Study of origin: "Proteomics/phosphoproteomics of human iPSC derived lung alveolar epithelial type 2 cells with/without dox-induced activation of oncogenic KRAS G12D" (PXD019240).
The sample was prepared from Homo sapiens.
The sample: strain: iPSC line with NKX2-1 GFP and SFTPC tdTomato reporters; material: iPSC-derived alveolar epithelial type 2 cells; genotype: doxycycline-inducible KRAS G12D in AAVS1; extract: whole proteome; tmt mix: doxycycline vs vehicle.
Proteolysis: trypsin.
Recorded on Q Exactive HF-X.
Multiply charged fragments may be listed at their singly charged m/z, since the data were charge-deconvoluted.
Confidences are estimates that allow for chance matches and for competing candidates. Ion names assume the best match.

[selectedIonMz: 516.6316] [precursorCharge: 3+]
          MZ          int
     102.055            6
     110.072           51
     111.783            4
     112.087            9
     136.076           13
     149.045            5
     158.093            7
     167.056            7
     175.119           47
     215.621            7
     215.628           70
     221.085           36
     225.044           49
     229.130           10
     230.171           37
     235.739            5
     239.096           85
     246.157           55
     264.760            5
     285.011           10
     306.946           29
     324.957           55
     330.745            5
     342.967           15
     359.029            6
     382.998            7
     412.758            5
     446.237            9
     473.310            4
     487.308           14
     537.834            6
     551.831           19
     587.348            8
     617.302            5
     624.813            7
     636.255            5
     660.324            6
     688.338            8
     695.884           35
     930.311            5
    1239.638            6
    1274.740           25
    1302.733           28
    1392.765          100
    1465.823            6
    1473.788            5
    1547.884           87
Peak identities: [(175.119, "y1 +R"), (246.157, "y2 +A"), (446.237, "y4 +AE"), (487.308, "b2 +[TMT6plex]-KE"), (551.831, "b5 2+ +K[TMT6plex]EE"), (587.348, "b6 2+ +A"), (1302.733, "b7 +E"), (158.093, "y1-NH3"), (229.130, "y2-NH3"), (1274.740, "a7"), (1547.884, "precursor"), (102.055, "imm E"), (112.087, "imm R-NH3"), (230.171, "whole tag")]
Putative peptide: [TMT6plex]-KEK[TMT6plex]EEAEAR
Estimated probability: 50%
Not ruled out: K[TMT6plex]EK[TMT6plex]EEAEAR - 35%
The peaks do not settle the modification site.
Measured neutral mass: 1546.873 Da